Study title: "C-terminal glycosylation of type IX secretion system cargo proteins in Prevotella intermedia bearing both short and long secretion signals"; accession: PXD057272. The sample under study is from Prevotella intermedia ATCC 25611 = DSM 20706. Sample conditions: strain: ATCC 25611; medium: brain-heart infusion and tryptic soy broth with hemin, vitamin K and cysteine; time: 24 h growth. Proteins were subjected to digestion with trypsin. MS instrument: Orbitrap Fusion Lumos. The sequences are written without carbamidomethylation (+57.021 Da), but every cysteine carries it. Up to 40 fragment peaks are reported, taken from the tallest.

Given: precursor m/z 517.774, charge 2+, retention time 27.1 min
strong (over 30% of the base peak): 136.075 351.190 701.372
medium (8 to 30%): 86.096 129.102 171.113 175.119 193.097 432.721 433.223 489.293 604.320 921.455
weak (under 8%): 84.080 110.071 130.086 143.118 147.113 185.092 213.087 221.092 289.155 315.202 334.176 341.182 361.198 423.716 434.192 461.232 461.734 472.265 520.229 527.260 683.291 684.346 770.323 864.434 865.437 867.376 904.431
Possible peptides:
1) IGYPDKWR, 99%
Modified residues: none
Elemental formula: C49H71N13O12
Monoisotopic mass: 1033.5345 Da
Intensity explained: 92%
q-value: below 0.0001
Precursor neutral mass: 1033.533 Da
Order not shown by the fragments: none
Peak labels: K-NH3 immonium (84.080), L/I immonium (86.096), Y immonium (136.075), a(2) (143.118), b(2) (171.113), y(1) (175.119), internal-PD-CO (185.092), internal-GY-CO (193.097), internal-PD (213.087), internal-GY (221.092), b(3) (334.176), internal-PDK (341.182), y(5)++ (351.190), y(2) (361.198), y(6)-H2O++ (423.716), y(6)++ (432.721), y(6)++ isotope (433.223), y(7)++ (461.232), y(7)++ isotope (461.734), y(3)-NH3 (472.265), y(3) (489.293), internal-PDKW (527.260), y(4) (604.320), y(5)-NH3 (684.346), y(5) (701.372), y(6) (864.434), y(6) isotope (865.437), y(7)-NH3 (904.431), y(7) (921.455)